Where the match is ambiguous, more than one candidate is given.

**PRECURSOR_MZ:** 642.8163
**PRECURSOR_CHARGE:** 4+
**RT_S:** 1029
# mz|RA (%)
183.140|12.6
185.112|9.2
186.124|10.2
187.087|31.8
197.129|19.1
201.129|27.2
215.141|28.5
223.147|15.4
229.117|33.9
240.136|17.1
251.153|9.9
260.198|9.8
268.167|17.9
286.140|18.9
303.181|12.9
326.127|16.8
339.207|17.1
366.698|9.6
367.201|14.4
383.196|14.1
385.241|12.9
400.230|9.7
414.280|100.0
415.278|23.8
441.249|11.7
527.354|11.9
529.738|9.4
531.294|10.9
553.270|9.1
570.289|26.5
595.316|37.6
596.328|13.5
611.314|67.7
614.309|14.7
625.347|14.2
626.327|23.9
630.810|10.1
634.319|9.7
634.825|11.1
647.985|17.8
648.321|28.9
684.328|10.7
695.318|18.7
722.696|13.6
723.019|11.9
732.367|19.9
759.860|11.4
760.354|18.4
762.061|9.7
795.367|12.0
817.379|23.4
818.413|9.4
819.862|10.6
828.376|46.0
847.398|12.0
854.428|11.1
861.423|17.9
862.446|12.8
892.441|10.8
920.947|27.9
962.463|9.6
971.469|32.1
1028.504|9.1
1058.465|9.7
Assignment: EGVVEITGKHEERQDEHGYISR
Match probability: 99%
Modified residues: none
Calculated monoisotopic mass: 2567.2364 Da
Error: -0.1 ppm
Matched intensity: 31%
Backbone bonds with an ion: 11 of 21
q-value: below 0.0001
Source protein: Heat shock protein beta-1 (Hspb1, P14602)
Protein's organism: Mus musculus
Precursor neutral mass: 2567.236 Da
Stretches of unproven order: E1-V3, V4-I6, R13-D15, G18-R22
Identified fragments: y13++ 828.376, y5 595.316, y16++ 971.469, y16+++ 13C 648.321, y15++ 920.947, y6 732.367, b3 286.140, y11++ 695.318, y7 861.423, y16+++ 647.985, y15+++ 614.309, b4-H2O 367.201, y12++ 759.860, b15++ 854.428, y14++ 892.441, y13-NH3++ 819.862, y10++ 630.810, y6++ 366.698, y16-H2O++ 962.463

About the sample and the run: The sample was taken from Mus musculus. The study asks how diabetes changes the retinal proteome and O-glycoproteome in mice. Retinas from streptozotocin-induced diabetic and vehicle-treated control mice were taken 12 weeks after injection and analysed by global GeLC-MS/MS proteomics, with a separate O-glycan enriched workflow. The sample: strain: C57BL/6J; material: retina; extract: global proteome (no glycan enrichment). Protein digestion was performed with trypsin. The instrument in this experiment was LTQ Orbitrap Velos.